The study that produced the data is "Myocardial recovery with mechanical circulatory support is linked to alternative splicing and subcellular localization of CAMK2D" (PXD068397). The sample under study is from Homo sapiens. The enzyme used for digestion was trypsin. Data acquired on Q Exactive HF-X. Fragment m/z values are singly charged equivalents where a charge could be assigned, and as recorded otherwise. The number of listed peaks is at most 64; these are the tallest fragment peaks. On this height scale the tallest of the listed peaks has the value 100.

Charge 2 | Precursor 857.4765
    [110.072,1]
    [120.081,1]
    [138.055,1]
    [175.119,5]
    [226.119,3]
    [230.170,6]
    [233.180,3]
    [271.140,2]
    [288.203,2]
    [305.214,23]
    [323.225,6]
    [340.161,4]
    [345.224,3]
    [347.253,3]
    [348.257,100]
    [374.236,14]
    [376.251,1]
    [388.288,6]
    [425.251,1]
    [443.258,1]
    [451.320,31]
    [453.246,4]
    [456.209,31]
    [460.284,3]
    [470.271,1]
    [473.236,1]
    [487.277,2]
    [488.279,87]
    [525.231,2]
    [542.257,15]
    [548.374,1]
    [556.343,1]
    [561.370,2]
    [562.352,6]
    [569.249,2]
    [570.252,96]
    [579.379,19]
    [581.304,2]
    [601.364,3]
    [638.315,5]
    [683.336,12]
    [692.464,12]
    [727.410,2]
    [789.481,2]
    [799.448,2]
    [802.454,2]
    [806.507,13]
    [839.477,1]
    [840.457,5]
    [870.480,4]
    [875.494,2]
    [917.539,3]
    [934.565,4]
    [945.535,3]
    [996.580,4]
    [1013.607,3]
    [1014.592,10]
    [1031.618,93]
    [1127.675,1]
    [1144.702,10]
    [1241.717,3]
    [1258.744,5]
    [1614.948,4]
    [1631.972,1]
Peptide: [TMTpro]-C[Trioxidation]NLPQNLQK[TMTpro]
Assignment confidence: 90%
Other possibilities: n/a
Modified residues: a TMTpro tag on the N-terminus, trioxidation on C1 and a TMTpro tag on K9
Intensity explained: 57%
Cleavages seen: 8 of 8
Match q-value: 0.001
Organism: Homo sapiens
Measured neutral mass: 1712.938 Da
Matched peaks:
    [110.072,1] n/a
    [120.081,1] n/a
    [138.055,1] n/a
    [175.119,5] n/a
    [226.119,3] internal-PQ
    [230.170,6] n/a
    [233.180,3] n/a
    [271.140,2] n/a
    [288.203,2] n/a
    [305.214,23] tag ion
    [323.225,6] n/a
    [340.161,4] internal-PQN
    [345.224,3] n/a
    [347.253,3] n/a
    [348.257,100] n/a
    [374.236,14] n/a
    [376.251,1] n/a
    [388.288,6] n/a
    [425.251,1] n/a
    [443.258,1] n/a
    [451.320,31] y1
    [453.246,4] internal-NLPQ
    [456.209,31] b1
    [460.284,3] n/a
    [470.271,1] n/a
    [473.236,1] n/a
    [487.277,2] n/a
    [488.279,87] n/a
    [525.231,2] n/a
    [542.257,15] a2
    [548.374,1] n/a
    [556.343,1] n/a
    [561.370,2] y2-H2O
    [562.352,6] y2-NH3
    [569.249,2] n/a
    [570.252,96] b2
    [579.379,19] y2
    [581.304,2] internal-PQNLQ
    [601.364,3] n/a
    [638.315,5] n/a
    [683.336,12] b3
    [692.464,12] y3
    [727.410,2] n/a
    [789.481,2] y4-NH3
    [799.448,2] n/a
    [802.454,2] n/a
    [806.507,13] y4
    [839.477,1] n/a
    [840.457,5] n/a
    [870.480,4] n/a
    [875.494,2] n/a
    [917.539,3] y5-NH3
    [934.565,4] y5
    [945.535,3] n/a
    [996.580,4] n/a
    [1013.607,3] n/a
    [1014.592,10] y6-NH3
    [1031.618,93] y6
    [1127.675,1] y7-NH3
    [1144.702,10] y7
    [1241.717,3] y8-NH3
    [1258.744,5] y8
    [1614.948,4] n/a
    [1631.972,1] n/a